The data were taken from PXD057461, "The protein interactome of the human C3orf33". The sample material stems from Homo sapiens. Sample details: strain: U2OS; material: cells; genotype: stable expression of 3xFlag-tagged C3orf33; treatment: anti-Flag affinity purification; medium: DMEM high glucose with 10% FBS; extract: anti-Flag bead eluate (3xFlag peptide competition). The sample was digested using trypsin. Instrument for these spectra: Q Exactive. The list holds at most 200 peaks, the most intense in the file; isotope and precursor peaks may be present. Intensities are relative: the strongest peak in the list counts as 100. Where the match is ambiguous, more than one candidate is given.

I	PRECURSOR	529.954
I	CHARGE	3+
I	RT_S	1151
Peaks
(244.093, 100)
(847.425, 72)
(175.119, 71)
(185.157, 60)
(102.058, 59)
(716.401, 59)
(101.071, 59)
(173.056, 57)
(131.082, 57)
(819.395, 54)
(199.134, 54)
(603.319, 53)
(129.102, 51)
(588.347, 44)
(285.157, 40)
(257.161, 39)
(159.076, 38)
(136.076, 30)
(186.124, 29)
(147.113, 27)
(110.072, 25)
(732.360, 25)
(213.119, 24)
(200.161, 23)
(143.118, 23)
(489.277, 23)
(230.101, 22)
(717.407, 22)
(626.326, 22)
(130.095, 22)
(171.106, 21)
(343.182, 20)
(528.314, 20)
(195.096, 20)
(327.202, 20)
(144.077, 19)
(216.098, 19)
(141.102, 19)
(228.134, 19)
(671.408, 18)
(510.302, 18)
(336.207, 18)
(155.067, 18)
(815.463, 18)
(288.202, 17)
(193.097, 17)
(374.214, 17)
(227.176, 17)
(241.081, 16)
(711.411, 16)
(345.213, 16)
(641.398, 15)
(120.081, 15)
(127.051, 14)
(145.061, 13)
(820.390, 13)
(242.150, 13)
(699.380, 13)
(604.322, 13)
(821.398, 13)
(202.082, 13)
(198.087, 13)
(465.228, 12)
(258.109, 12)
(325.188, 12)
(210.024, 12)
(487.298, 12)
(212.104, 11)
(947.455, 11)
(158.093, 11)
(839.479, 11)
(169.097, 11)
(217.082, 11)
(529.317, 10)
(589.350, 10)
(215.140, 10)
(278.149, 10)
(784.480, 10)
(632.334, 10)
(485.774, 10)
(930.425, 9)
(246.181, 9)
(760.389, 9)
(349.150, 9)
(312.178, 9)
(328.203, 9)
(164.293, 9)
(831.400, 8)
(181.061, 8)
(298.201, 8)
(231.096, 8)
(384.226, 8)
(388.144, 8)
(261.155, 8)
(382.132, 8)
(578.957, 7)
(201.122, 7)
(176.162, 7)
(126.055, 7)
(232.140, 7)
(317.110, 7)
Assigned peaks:
175.119 → y(1)
101.071 → immonium Q
819.395 → y(7)
603.319 → y(5)
186.124 → b(1)
732.360 → y(6)
489.277 → y(4)
528.314 → b(4)
141.102 → b(2)-18^2
510.302 → b(4)-18
288.202 → y(2)
641.398 → b(5)
604.322 → y(5) 13C
465.228 → y(8)-18^2
947.455 → y(8)
158.093 → y(1)-17
529.317 → b(4) 13C
930.425 → y(8)-17
Rank 1: [Carbamidomethyl]-KLQTLQSENSNLR
Match probability: 70%
Also possible: K[Carbamidomethyl]LQTLQSENSNLR (confidence 15%); something unlisted (confidence 15%)
Measured neutral mass: 1586.840 Da